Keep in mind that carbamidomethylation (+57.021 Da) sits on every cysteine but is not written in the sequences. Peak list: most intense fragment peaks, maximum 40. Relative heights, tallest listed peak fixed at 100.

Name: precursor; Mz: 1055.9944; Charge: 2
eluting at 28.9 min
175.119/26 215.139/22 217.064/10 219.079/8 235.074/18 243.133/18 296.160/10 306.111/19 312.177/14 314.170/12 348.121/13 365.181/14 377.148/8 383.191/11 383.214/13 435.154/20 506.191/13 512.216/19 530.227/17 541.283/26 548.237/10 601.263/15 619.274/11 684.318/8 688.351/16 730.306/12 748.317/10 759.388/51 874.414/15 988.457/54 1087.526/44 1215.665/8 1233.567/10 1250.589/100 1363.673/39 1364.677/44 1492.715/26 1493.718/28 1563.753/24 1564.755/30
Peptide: ELASM(ox)AEIYVNDAFGTAHR [0.99]
PTMs: oxidation on M5
Monoisotopic mass: 2109.9790 Da
Share of listed intensity explained: 94%
Bond coverage: 15 of 18
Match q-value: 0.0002
Protein: Phosphoglycerate kinase (pgk, A3DBQ0)
Organism: Acetivibrio thermocellus
Observed mass: 2109.974 Da
Stretches of unproven order: E1-L2, S4-M5, G15-T16
Marked peaks:
ion	m/z
y1	175.12
a2	215.14
internal SM(ox)-H2O	217.06
internal M(ox)A	219.08
internal SM(ox)	235.07
b2	243.13
b3-H2O	296.16
internal ASM(ox)	306.11
y2	312.18
b3	314.17
internal M(ox)AE	348.12
internal ASM(ox)A	377.15
b4-H2O	383.19
y3	383.21
internal SM(ox)AE	435.15
b5-H2O	530.23
y5	541.28
b5	548.24
b6-H2O	601.26
b6	619.27
b7-CH4SO	684.32
y6	688.35
b7-H2O	730.31
b7	748.32
y7	759.39
y8	874.41
y9	988.46
y10	1087.53
y11-NH3	1233.57
y11	1250.59
y12	1363.67
y12 M+1	1364.68
y13	1492.72
y13 M+1	1493.72
y14	1563.75
y14 M+1	1564.76

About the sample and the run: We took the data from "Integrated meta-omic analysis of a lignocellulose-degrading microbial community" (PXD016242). Enzyme used for proteolysis: trypsin. Instrument: Q Exactive (fragmentation by HCD).